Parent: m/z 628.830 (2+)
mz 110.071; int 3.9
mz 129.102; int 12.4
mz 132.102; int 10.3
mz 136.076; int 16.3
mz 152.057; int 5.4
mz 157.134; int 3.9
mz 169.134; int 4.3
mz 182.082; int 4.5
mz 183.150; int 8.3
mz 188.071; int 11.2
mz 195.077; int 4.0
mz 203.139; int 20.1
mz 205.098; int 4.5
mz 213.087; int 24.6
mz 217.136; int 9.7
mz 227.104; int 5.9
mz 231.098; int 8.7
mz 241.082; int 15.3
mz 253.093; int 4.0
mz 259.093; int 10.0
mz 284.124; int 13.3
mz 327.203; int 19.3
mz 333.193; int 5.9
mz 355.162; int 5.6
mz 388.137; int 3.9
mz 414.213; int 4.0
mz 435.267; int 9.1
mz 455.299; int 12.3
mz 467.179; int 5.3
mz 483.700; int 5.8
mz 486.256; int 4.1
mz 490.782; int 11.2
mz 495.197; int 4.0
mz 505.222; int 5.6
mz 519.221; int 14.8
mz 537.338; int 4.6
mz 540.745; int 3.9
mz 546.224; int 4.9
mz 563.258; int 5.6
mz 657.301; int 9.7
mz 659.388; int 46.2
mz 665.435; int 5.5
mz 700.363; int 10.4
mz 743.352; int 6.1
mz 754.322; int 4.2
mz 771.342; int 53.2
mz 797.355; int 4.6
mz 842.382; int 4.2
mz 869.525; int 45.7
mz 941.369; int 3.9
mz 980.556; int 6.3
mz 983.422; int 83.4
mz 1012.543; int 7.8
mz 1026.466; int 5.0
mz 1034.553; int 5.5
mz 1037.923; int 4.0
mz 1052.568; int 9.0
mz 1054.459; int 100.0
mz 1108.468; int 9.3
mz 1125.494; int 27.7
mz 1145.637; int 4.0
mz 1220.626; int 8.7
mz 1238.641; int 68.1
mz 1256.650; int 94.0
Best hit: EEEPLPTKKW 99%
Calculated monoisotopic mass: 1255.6449 Da; Share of listed intensity explained: 29%; Cleavages seen: 5 of 9; Protein match: Anthrax toxin receptor 2 (ANTXR2, P58335); Position in protein: 364-373; Organism: Homo sapiens; Measured neutral mass: 1255.645 Da; Residues whose order the peaks leave open: P4-L5, P6-K8
Fragment assignments: y(1) = 205.098, a(2) = 231.098, b(2)-H2O = 241.082, b(2) = 259.093, y(2) = 333.193, b(3) = 388.137, y(7)^2+ = 435.267, b(4)-H2O = 467.179, y(8)-H2O^2+ = 490.782, y(5) = 659.388, y(7) = 869.525, y(8)-H2O = 980.556, b(9)-H2O = 1034.553, b(9) = 1052.568, p = 1256.650
Apparently also in the isolation window: YLHDQNPDAAL, charge 2, m/z 628.80; its peaks: y(1) = 132.102, y(2) = 203.139, b(3) = 414.213, y(5) = 486.256, b(5) = 657.301, b(6) = 771.342, b(8) = 983.422, b(9) = 1054.459, b(10) = 1125.494

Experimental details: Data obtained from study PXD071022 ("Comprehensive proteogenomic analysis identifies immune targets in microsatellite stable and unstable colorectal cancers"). The sample comes from Homo sapiens. The sample: material: primary tumor tissue (rectum); clinical group: rectum adenocarcinoma; extract: HLA class I peptides (W6/32 immunoprecipitation). No protease was added before measurement. The mass spectrometer was Orbitrap Ascend.